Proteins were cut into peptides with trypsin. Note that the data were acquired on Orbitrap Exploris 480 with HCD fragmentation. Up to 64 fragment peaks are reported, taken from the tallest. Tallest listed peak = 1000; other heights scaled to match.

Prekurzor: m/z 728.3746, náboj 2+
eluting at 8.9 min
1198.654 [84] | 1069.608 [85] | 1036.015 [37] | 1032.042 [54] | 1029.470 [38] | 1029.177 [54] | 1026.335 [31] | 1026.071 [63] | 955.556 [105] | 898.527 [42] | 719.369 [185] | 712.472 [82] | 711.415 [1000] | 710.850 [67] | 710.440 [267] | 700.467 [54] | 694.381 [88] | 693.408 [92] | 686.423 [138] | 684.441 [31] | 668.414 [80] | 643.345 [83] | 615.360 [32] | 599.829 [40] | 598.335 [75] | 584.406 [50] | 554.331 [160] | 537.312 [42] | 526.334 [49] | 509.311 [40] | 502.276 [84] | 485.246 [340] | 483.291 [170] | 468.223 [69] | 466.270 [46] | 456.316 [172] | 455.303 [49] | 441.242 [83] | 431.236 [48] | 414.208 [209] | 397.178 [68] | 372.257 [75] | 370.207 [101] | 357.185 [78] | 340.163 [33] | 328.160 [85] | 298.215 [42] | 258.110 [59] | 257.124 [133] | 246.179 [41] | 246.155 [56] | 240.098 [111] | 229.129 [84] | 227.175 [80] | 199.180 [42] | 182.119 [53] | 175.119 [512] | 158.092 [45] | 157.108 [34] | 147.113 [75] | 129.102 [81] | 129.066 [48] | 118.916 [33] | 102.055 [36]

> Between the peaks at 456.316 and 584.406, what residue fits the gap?
The separation is 128.090, consistent with lysine (K) at residue mass 128.095.

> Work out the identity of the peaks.
147.113 is y1, 246.179 is y2, 456.316 is y4, 584.406 is y5, 712.472 is y7, 898.527 is y9, 955.556 is y10, 1069.608 is y11, 1198.654 is y12, 599.829 is y12^2, 258.110 is b2, 129.102 is y1-H2O, 240.098 is b2-H2O, 102.055 is a1, 719.369 is precursor-H2O^2

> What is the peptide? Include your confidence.
EQENGGEGAKPLVK (high)

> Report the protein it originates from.
FtsX-like permease family protein (Amuc_0334, B2UMW7), residues 773 to 786.

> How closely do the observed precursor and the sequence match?
Expected m/z 728.3755; deviation -1.3 ppm.

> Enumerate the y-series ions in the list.
y1, y2, y4, y5, y7, y9, y10, y11 and y12.

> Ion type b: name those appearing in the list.
b2.